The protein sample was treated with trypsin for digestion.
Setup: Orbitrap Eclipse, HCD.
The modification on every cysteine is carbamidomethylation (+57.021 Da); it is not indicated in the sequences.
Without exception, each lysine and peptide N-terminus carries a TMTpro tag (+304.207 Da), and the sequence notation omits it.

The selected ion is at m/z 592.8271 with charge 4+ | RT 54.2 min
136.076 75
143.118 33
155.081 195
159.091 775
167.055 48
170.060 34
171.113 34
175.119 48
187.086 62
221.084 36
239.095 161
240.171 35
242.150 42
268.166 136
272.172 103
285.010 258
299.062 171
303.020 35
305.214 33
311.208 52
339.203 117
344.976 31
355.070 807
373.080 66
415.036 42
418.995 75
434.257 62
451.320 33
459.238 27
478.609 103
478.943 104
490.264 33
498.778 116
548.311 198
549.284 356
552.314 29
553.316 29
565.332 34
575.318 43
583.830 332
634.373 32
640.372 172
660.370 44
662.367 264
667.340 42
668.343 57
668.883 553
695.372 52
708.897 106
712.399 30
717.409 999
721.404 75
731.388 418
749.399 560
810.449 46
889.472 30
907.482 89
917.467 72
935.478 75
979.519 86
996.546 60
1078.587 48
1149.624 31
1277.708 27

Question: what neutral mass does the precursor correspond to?
2367.279 Da, obtained as 4 × (m/z − 1.00728).

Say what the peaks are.
175.119 y1
272.172 y2
565.332 y4
712.399 y5
996.546 y8
498.778 y8++
548.311 y9++
583.830 y10++
640.372 y11++
668.883 y12++
717.409 y13++
478.609 y13+++
810.449 y14++
434.257 b1
549.284 b2
662.367 b3
749.399 b4
935.478 b5
695.372 y5-NH3
979.519 y8-NH3
490.264 y8-NH3++
1078.587 y9-NH3
1149.624 y10-NH3
575.318 y10-NH3++
660.370 y12-NH3++
708.897 y13-NH3++
731.388 b4-H2O
917.467 b5-H2O
634.373 a3
721.404 a4
907.482 a5
143.118 int GL-CO
155.081 int PG
171.113 int GL
242.150 int GLA
268.166 int PGL
339.203 int PGLA
159.091 immonium W
305.214 intact tag
478.943 y13+++ M+1

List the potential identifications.
- EDLSWPGLAVGNLFHRPR	confident

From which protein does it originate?
Renin receptor (Atp6ap2, Q9CYN9), residues 57 to 74.